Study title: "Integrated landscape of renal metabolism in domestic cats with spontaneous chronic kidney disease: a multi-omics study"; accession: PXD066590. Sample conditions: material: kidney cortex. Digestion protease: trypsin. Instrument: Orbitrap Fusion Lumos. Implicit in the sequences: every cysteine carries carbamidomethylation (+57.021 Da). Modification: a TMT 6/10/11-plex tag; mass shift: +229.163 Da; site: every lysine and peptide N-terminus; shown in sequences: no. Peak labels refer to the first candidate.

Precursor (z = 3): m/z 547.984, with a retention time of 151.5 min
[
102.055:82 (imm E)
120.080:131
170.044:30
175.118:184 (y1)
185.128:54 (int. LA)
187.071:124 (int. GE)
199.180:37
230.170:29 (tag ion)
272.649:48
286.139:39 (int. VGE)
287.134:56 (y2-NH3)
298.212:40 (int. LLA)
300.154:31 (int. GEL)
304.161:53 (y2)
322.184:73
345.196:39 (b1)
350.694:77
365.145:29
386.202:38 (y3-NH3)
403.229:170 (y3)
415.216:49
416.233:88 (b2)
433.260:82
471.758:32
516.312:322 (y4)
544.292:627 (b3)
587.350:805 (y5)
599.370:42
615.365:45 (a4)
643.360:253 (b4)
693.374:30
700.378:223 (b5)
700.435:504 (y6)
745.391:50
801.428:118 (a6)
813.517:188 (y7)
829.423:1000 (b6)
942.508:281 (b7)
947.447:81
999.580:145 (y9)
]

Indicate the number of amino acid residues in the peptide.
Number of residues: 13.

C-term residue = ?
Arginine, symbol R.

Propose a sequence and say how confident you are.
DAQVGELLALVER
Match confidence: 0.99

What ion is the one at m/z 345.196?
The ion at m/z 345.196 is b1, corresponding to the first residue (D), charge 1+.

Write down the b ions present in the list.
b1, b2, b3, b4, b5, b6 and b7.

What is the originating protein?
AIG1-type G domain-containing protein (LOC101094088, A0ABI8AA77), residues 260 to 272 (other genes whose proteins hold it: 1).

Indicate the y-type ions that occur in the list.
y1, y2, y3, y4, y5, y6, y7 and y9.